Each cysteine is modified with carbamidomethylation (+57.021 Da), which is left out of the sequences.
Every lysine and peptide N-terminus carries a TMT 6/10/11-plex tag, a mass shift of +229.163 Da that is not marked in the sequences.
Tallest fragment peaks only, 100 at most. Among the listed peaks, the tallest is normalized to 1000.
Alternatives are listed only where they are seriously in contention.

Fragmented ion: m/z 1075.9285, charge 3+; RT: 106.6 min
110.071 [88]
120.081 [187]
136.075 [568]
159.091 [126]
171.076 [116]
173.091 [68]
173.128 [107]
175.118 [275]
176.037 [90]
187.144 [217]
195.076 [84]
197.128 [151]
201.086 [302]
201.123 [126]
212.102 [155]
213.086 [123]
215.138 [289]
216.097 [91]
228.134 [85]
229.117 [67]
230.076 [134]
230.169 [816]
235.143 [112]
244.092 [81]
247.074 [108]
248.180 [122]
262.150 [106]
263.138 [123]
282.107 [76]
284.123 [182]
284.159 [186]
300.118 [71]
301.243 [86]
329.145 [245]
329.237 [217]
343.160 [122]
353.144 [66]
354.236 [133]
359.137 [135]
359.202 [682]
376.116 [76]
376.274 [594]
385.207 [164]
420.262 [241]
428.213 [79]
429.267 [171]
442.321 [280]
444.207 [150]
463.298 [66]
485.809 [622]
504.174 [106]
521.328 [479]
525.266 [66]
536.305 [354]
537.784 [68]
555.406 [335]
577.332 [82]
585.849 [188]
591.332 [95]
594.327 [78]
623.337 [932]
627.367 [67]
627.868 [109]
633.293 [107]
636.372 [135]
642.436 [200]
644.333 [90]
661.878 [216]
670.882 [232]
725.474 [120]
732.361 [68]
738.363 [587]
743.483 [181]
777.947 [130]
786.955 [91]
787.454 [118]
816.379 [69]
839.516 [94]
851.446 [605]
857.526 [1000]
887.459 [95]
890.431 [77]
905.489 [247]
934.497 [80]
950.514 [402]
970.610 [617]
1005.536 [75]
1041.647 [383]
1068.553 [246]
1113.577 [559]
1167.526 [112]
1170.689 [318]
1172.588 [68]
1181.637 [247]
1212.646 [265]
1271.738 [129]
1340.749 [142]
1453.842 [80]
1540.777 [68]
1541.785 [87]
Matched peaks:
376.274 y1 +K
536.305 y2 +C
623.337 y3 +S
738.363 y4 +D
851.446 y5 +I
950.514 y6 +V
1113.577 y7 +Y
1212.646 y8 +V
1540.777 y11 +NDV
934.497 y14 2+ +ITI
329.237 b1 +V
442.321 b2 +I
555.406 b3 +L
642.436 b4 +S
743.483 b5 +T
857.526 b6 +N
970.610 b7 +I
1041.647 b8 +A
1170.689 b9 +E
1271.738 b10 +T
725.474 b5-H2O
839.516 b6-H2O
1340.749 b11-H2O
1453.842 b12-H2O
301.243 a1
173.091 int AE-CO
173.128 int LS-CO
187.144 int IT-CO
197.128 int IT-H2O
201.086 int AE
201.123 int LS
215.138 int IT
216.097 int TN
228.134 int NI
229.117 int ID
230.076 int ND
235.143 int VY-CO
263.138 int VY
329.145 int NDV
343.160 int IND
428.213 int NIAE
444.207 int TIND
136.075 Imm-Y
230.169 intact tag
1541.785 y11 M+1
Matches:
1) VILSTNIAETSITINDVVYVIDSCK - 99%
Monoisotopic mass: 3224.7620 Da; Protein's organism: Mus musculus; Order taken from the database: I12-I14, N15-V17

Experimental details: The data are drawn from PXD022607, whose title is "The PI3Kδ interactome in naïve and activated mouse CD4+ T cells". Species of origin: Mus musculus. Sample conditions: material: CD4+ T cell blasts; extract: streptavidin affinity purification; mixed: p110δ-AviTag vs control pull-down, unstimulated vs TCR-stimulated. Digested with trypsin. Peptides were fragmented with HCD and the spectra were recorded on Q Exactive Plus.